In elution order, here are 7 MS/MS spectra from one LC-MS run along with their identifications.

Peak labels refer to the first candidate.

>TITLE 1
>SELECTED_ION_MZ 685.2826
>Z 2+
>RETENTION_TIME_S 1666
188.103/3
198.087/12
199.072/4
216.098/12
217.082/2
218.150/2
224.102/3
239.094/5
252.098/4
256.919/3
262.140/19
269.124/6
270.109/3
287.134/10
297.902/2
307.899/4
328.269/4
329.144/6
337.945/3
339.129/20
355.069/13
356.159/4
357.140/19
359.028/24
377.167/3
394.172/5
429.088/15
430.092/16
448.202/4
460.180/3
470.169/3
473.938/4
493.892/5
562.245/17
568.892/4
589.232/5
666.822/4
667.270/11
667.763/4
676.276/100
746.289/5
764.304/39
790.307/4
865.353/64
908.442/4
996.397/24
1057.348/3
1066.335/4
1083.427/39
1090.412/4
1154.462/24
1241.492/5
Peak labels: [(262.140, "y2"), (377.167, "y3"), (448.202, "y4"), (562.245, "y5"), (764.304, "y7"), (865.353, "y8"), (996.397, "y9"), (1083.427, "y10"), (1154.462, "y11"), (1241.492, "y12"), (216.098, "b2"), (287.134, "b3"), (746.289, "y7-H2O"), (198.087, "b2-H2O"), (199.072, "b2-NH3"), (269.124, "b3-H2O"), (270.109, "b3-NH3"), (356.159, "b4-H2O"), (357.140, "b4-NH3"), (589.232, "b6-NH3"), (790.307, "b8-H2O"), (1090.412, "b11-H2O"), (188.103, "a2"), (676.276, "precursor-H2O++")]
Proposed sequence: QSASMTSDNADDK
How sure: 99%
Modifications: none
Share of listed intensity explained: 70%
From protein: Cysteine protease ATG4C (ATG4C, Q96DT6)
Residues: 275-287
Species: Homo sapiens

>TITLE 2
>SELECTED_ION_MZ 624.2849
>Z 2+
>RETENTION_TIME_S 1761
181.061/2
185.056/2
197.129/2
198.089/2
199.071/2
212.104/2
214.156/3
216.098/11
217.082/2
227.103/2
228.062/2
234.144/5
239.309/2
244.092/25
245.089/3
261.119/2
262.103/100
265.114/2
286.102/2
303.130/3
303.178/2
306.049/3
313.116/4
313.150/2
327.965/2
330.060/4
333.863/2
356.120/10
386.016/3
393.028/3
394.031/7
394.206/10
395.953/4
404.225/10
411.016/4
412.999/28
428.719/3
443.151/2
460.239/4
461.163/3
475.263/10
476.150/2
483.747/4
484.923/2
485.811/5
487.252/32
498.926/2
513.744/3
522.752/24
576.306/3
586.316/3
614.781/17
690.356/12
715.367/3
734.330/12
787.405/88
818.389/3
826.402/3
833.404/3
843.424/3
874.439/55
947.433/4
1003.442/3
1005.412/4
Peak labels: [(303.178, "y2"), (404.225, "y3"), (475.263, "y4"), (576.306, "y5"), (690.356, "y6"), (787.405, "y7"), (394.206, "y7++"), (874.439, "y8"), (461.163, "b4"), (428.719, "y8-H2O++"), (228.062, "b2-H2O"), (356.120, "b3-H2O"), (443.151, "b4-H2O"), (303.130, "int. SQS"), (313.150, "int. QSP")]
Proposed sequence: [+43.0058]-DSQSPNTATQR
How sure: 99%
Modifications: carbamylation on the N-terminus
Share of listed intensity explained: 37%
From protein: Transportin-2 (TNPO2, O14787)
Residues: 19-29
Species: Homo sapiens

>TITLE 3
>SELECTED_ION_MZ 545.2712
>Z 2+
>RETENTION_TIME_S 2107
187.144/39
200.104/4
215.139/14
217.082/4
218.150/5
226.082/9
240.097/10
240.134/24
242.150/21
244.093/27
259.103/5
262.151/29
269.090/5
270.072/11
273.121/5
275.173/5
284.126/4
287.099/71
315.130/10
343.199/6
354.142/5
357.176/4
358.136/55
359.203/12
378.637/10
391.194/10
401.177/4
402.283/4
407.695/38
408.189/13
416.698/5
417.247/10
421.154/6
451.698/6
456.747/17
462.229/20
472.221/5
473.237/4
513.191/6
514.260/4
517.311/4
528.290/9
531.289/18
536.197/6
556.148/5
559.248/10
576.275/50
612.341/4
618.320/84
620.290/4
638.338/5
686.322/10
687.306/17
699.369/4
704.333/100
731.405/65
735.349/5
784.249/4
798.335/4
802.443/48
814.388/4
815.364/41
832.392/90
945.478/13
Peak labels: [(262.151, "y2"), (391.194, "y3"), (462.229, "y4"), (576.275, "y5"), (704.333, "y6"), (832.392, "y7"), (416.698, "y7++"), (945.478, "y8"), (473.237, "y8++"), (514.260, "b4"), (559.248, "y5-NH3"), (686.322, "y6-H2O"), (687.306, "y6-NH3"), (814.388, "y7-H2O"), (815.364, "y7-NH3"), (407.695, "y7-H2O++"), (408.189, "y7-NH3++"), (240.134, "b2-H2O"), (217.082, "int. ES"), (242.150, "int. LQ"), (315.130, "int. NAE")]
Proposed sequence: [+43.0058]-TLQQNAESR
How sure: 99%
Modifications: carbamylation on the N-terminus
Share of listed intensity explained: 45%
From protein: BAG family molecular chaperone regulator 2 (BAG2, O95816)
Residues: 201-209
Species: Homo sapiens

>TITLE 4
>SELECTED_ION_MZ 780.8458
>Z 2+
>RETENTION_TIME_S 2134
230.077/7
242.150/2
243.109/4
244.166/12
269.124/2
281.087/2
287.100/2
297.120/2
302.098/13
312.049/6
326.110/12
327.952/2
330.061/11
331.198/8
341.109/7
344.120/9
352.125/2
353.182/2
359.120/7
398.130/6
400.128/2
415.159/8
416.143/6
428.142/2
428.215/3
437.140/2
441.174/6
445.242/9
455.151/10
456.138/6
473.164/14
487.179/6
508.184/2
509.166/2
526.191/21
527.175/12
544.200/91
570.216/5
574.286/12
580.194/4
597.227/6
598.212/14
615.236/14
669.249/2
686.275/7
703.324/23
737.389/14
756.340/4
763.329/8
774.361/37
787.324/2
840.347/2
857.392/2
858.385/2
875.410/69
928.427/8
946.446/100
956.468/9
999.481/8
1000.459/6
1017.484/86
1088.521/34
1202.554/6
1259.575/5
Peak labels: [(244.166, "y2"), (331.198, "y3"), (445.242, "y4"), (574.286, "y5"), (703.324, "y6"), (774.361, "y7"), (875.410, "y8"), (946.446, "y9"), (1017.484, "y10"), (1088.521, "y11"), (1202.554, "y12"), (1259.575, "y13"), (544.200, "b6"), (615.236, "b7"), (686.275, "b8"), (787.324, "b9"), (858.385, "b10"), (428.215, "y4-NH3"), (756.340, "y7-H2O"), (857.392, "y8-H2O"), (928.427, "y9-H2O"), (999.481, "y10-H2O"), (1000.459, "y10-NH3"), (456.138, "b5-NH3"), (526.191, "b6-H2O"), (527.175, "b6-NH3"), (597.227, "b7-H2O"), (598.212, "b7-NH3"), (669.249, "b8-NH3"), (840.347, "b10-H2O"), (243.109, "int. GNA")]
Proposed sequence: [+43.0058]-SGNGNAAATAEENSPK
How sure: 99%
Modifications: carbamylation on the N-terminus
Share of listed intensity explained: 76%
From protein: Porphobilinogen deaminase (HMBS, P08397)
Residues: 2-17
Species: Homo sapiens

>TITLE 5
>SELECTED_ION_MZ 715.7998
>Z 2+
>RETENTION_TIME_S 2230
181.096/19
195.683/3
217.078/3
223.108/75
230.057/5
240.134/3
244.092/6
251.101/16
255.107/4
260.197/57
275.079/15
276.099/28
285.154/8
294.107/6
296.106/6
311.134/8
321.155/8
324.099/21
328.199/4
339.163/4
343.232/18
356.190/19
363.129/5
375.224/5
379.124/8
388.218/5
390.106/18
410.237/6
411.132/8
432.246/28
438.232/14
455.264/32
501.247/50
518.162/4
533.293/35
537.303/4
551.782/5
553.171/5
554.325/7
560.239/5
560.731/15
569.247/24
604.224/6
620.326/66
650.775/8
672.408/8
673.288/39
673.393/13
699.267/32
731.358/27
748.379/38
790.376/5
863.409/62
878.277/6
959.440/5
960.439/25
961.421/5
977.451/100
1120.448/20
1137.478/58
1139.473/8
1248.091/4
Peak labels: [(260.197, "y2"), (375.224, "y3"), (432.246, "y4"), (533.293, "y5"), (620.326, "y6"), (748.379, "y7"), (863.409, "y8"), (977.451, "y9"), (1137.478, "y10"), (569.247, "y10++"), (650.775, "y11++"), (294.107, "b2"), (731.358, "y7-NH3"), (959.440, "y9-H2O"), (960.439, "y9-NH3"), (1120.448, "y10-NH3"), (560.239, "y10-H2O++"), (560.731, "y10-NH3++"), (276.099, "b2-H2O"), (244.092, "int. DQ"), (275.079, "int. C[+57.0215]N"), (296.106, "int. YC[+57.0215]-CO"), (324.099, "int. YC[+57.0215]"), (390.106, "int. C[+57.0215]ND"), (518.162, "int. C[+57.0215]NDQ"), (553.171, "int. YC[+57.0215]ND")]
Proposed sequence: [+43.0058]-SYC[+57.0215]NDQSTGDIK
How sure: 99%
Modifications: carbamylation on the N-terminus and carbamidomethylation on C3
Share of listed intensity explained: 60%
From protein: Hypoxanthine-guanine phosphoribosyltransferase (HPRT1, P00492)
Residues: 104-115
Species: Homo sapiens

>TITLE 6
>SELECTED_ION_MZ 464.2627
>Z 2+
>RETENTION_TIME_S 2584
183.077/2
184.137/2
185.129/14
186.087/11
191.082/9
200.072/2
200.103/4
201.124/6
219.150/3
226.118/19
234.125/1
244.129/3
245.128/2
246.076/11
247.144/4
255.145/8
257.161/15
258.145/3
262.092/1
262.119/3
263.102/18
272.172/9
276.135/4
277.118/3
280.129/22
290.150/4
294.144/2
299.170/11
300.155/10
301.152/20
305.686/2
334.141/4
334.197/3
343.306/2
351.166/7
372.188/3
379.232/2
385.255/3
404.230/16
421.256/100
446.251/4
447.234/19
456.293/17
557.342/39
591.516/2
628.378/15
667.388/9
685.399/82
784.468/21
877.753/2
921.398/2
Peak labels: [(272.172, "y2"), (385.255, "y3"), (456.293, "y4"), (557.342, "y5"), (628.378, "y6"), (685.399, "y7"), (784.468, "y8"), (300.155, "b3"), (255.145, "y2-NH3"), (305.686, "y6-H2O++"), (667.388, "y7-H2O"), (334.197, "y7-H2O++"), (226.118, "int. ATA-H2O"), (244.129, "int. ATA"), (301.152, "int. GATA")]
Proposed sequence: [+42.0106]-TVGATALPR
How sure: 90%
Modifications: acetylation on the N-terminus
Share of listed intensity explained: 45%
From protein: T-complex protein 1 subunit theta (CCT8, P50990)
Residues: 327-335
Species: Homo sapiens

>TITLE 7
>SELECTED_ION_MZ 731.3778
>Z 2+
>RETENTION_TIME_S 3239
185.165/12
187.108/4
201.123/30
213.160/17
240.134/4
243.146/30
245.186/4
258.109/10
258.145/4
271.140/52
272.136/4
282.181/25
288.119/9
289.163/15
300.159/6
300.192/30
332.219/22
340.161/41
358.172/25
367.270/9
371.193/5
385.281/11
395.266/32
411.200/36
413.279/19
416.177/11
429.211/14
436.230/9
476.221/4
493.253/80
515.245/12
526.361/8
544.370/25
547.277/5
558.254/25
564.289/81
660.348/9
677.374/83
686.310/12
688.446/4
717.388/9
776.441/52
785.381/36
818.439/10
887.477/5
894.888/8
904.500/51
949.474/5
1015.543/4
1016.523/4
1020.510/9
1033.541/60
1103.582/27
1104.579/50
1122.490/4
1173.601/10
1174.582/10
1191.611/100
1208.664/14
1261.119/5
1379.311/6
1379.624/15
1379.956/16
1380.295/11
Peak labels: [(289.163, "y2"), (436.230, "y3"), (493.253, "y4"), (564.289, "y5"), (677.374, "y6"), (776.441, "y7"), (904.500, "y8"), (1033.541, "y9"), (1104.579, "y10"), (1191.611, "y11"), (271.140, "b3"), (358.172, "b4"), (429.211, "b5"), (558.254, "b6"), (686.310, "b7"), (785.381, "b8"), (1173.601, "b12"), (272.136, "y2-NH3"), (476.221, "y4-NH3"), (660.348, "y6-NH3"), (887.477, "y8-NH3"), (1016.523, "y9-NH3"), (1174.582, "y11-NH3"), (340.161, "b4-H2O"), (411.200, "b5-H2O"), (243.146, "a3"), (185.165, "int. VI-CO"), (187.108, "int. VS"), (213.160, "int. VI"), (240.134, "int. AVS-H2O"), (258.109, "int. EQ"), (258.145, "int. AVS"), (288.119, "int. SAE"), (416.177, "int. SAEQ")]
Proposed sequence: [+43.0058]-GAVSAEQVIAGFNR
How sure: 99%
Modifications: carbamylation on the N-terminus
Share of listed intensity explained: 71%
From protein: Prefoldin subunit 2 (PFDN2, Q9UHV9)
Residues: 19-32
Species: Homo sapiens

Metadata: Origin (species): Homo sapiens. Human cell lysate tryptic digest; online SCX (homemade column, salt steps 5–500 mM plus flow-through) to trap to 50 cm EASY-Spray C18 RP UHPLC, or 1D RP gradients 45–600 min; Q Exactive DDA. Digestion enzyme: trypsin. Fragmentation was done with HCD.